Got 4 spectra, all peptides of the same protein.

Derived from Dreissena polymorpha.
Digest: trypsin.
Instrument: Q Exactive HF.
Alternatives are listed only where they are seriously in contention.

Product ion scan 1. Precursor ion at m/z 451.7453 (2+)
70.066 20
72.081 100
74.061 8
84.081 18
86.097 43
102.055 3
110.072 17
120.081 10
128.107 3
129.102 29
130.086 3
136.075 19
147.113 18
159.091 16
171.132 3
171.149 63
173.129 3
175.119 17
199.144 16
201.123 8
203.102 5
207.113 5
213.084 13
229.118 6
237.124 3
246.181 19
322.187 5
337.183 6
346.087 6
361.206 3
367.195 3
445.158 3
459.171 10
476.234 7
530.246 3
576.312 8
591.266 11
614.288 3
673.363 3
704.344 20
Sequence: VVIDDDVK
Confidence: very high
Labelled peaks: imm(V) 72.081, imm(K-NH3) 84.081, imm(L/I) 86.097, y1-H2O+ 129.102, y1-NH3+ 130.086, y1+ 147.113, a2+ 171.149, b2+ 199.144, int ID-CO 201.123, int ID 229.118, y2+ 246.181, int DDD 346.087, y3+ 361.206, int DDDV 445.158, int IDDD 459.171, y4+ 476.234, y5+ 591.266, y6+ 704.344

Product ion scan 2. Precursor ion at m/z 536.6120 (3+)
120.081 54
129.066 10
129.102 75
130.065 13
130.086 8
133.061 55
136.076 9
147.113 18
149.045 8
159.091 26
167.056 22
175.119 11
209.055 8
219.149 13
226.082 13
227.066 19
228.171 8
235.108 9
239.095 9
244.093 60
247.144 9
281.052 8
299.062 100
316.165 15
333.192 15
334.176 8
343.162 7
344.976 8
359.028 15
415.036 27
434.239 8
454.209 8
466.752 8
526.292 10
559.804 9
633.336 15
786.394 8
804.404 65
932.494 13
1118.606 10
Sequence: DQVFSVKPSWTWK
Confidence: very high
Labelled peaks: imm(F) 120.081, y1-H2O+ 129.102, y1-NH3+ 130.086, y1+ 147.113, imm(W) 159.091, int VF-CO 219.149, b2-H2O+ 226.082, b2-NH3+ 227.066, int VK 228.171, int FS 235.108, b2+ 244.093, int VF 247.144, y2-NH3+ 316.165, y2+ 333.192, int VFS 334.176, b3+ 343.162, y3+ 434.239, y7++ 466.752, y9++ 559.804, y10++ 633.336, y6-H2O+ 786.394, y6+ 804.404, y7+ 932.494, y9+ 1118.606

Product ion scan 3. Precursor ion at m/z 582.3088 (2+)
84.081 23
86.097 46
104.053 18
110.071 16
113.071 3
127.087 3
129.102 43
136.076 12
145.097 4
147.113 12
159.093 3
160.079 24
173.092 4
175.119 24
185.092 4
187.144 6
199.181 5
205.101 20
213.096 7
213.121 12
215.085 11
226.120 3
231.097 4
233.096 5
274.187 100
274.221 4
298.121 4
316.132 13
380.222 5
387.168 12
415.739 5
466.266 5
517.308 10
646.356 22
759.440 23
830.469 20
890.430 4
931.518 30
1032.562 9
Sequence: MTTAIEKDVR
Confidence: very high
Labelled peaks: imm(K-NH3) 84.081, imm(L/I) 86.097, imm(M) 104.053, int TA-CO 145.097, int TA 173.092, y1+ 175.119, a2+ 205.101, b2-H2O+ 215.085, b2+ 233.096, y2+ 274.187, b3-H2O+ 316.132, y6++ 380.222, b4-H2O+ 387.168, y7++ 415.739, y8++ 466.266, y4+ 517.308, y5+ 646.356, y6+ 759.440, y7+ 830.469, b8+ 890.430, y8+ 931.518, y9+ 1032.562

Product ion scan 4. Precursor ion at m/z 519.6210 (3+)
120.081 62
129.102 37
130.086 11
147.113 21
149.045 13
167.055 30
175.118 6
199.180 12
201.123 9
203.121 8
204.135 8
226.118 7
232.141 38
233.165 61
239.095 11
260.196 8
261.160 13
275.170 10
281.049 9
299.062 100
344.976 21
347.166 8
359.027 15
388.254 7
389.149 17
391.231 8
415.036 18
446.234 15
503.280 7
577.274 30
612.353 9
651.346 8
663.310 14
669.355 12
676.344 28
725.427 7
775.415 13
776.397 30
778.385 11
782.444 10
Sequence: DLKPQSIVVMVDGR
Confidence: very high
Labelled peaks: y1+ 175.118, a2+ 201.123, y2+ 232.141, y3+ 347.166, y4+ 446.234, y5+ 577.274, b6-H2O+ 651.346, b6+ 669.355, y6+ 676.344, y7+ 775.415, b7+ 782.444

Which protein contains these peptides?
VWFD domain-containing protein (DPMN_105036, A0A9D4H8U5).